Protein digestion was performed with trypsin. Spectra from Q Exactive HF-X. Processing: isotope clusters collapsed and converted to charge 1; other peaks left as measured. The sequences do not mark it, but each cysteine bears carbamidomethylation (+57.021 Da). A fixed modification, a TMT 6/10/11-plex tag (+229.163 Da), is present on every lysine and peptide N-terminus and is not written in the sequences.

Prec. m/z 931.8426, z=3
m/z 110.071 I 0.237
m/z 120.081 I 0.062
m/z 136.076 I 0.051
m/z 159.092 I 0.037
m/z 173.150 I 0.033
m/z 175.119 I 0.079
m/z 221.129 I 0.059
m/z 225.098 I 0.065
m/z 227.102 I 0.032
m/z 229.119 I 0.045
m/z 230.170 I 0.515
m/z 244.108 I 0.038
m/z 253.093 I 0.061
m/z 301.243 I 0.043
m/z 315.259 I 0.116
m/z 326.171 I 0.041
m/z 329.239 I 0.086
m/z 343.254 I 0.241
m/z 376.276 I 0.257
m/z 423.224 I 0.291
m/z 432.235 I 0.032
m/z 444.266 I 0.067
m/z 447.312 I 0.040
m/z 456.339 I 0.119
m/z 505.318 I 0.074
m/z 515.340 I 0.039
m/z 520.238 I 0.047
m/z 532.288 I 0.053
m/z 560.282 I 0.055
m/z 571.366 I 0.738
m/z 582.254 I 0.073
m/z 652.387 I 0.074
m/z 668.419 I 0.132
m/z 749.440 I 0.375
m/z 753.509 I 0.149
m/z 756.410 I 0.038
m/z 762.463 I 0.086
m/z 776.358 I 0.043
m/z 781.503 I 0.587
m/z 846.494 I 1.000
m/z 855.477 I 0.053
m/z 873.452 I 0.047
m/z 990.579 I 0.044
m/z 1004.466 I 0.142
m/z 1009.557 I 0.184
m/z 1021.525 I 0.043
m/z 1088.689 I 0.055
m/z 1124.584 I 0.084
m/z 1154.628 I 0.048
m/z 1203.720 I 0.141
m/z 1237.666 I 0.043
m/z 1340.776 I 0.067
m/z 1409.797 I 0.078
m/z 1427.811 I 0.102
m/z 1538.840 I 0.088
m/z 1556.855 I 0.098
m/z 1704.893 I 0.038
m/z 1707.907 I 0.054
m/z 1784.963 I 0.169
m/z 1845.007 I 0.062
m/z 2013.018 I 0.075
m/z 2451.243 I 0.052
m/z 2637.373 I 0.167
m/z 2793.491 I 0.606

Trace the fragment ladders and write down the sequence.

The 3+ precursor at m/z 931.8426 corresponds to a neutral mass of 2792.506 Da.

From a start of water plus a proton (19.018), the y ions read from the C-terminal end:
y1 376.276: +357.258 = K(+229.16)
y2 505.318: +129.042 = E
y3 652.387: +147.069 = F
y4 749.440: +97.053 = P
y5 846.494: +97.054 = P
y6 1009.557: +163.063 = Y
y7 1124.584: +115.027 = D
y8 1237.666: +113.082 = L/I
y? 2013.018: +775.352 = a gap of unknown composition
What is left from the last y ion to MH+: 780.50 = a gap of unknown composition

From a start of one proton (1.007), the b ions read from the N-terminal end:
b1 343.254: +342.247 = L/I with the terminal +229.16
b2 456.339: +113.085 = L/I
b3 571.366: +115.027 = D
b4 668.419: +97.053 = P
b5 781.503: +113.084 = L/I
b? 1088.689: +307.186 = a gap of unknown composition
b? 1203.720: +115.031 = D
b? 1340.776: +137.056 = H
b? 1427.811: +87.035 = S
b? 1556.855: +129.044 = E
b? 1784.963: +228.108 = a gap consistent with D + L/I, or E + V, or M + P

From these steps alone: LLDPL(307.186 Da)DHSELDYPPFEK. I and L are not distinguished.

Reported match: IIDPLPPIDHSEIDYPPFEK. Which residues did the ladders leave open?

The gap of 307.186 is PPI, calculated 307.190.
Its calculated mass is 2792.504 Da, and the precursor gives 2792.506.

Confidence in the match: 99%
Fragment annotation:
y5 846.49
b3 571.37
b5 781.50
tag ion 230.17
y4 749.44
int DPLP 423.22
y1 376.28
b1 343.25
imm H 110.07
y6 1009.56
b14 1784.96
a5 753.51
b9 1203.72
b4 668.42
b2 456.34
a1 315.26
b11 1427.81
b12 1556.86
b12-H2O 1538.84
y7 1124.58
b11-H2O 1409.80
y15 2013.02
y2 505.32
y3 652.39
b10 1340.78
int HS 225.10
imm F 120.08
int DH 253.09
int PPIDH 560.28
b8 1088.69
imm Y 136.08
int ID 229.12
y8 1237.67
int IDP 326.17